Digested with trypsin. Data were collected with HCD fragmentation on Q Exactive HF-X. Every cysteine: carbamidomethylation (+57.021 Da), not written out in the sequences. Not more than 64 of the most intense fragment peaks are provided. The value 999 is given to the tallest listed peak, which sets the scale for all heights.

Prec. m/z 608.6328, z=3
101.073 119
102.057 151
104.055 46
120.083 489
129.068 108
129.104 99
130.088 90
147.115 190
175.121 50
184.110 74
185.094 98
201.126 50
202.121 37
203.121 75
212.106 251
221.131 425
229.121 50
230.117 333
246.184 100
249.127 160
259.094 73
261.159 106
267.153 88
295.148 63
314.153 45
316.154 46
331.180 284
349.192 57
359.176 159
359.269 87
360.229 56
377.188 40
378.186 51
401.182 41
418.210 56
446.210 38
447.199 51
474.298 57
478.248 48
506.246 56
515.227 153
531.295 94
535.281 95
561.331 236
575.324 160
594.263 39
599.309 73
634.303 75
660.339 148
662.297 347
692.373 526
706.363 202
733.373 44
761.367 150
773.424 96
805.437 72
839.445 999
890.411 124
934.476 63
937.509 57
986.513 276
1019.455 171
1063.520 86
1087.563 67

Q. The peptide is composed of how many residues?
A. It has 15 residues.

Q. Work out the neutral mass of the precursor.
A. Subtract 1.00728 from the m/z and multiply the result by 3: 1822.877 Da.

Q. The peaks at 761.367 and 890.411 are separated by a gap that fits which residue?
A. Between the peaks lies a gap of 129.044, matching glutamate (E), for which the residue mass is 129.043.

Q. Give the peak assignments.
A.
  147.115 y1
  261.159 y2
  360.229 y3
  575.324 y5
  706.363 y6
  805.437 y7
  934.476 y8
  1063.520 y9
  401.182 b3
  515.227 b4
  662.297 b5
  761.367 b6
  890.411 b7
  1019.455 b8
  129.104 y1-H2O
  130.088 y1-NH3
  634.303 a5
  733.373 a6
  446.210 internal VMSQ
  447.199 internal EVMS
  101.073 imm. Q
  102.057 imm. E
  104.055 imm. M
  120.083 imm. F

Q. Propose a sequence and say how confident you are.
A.
1. REDNFVEEVMSQVNK - confident, 99%
Likely interfering peptide: GATFFMSDLVK/2 at m/z 608.32, with b2 129.068, b3 230.117, y2 246.184, y3 359.269, b4 377.188, y4 474.298, y5 561.331, y6 692.373, y7 839.445, y8 986.513, y9 1087.563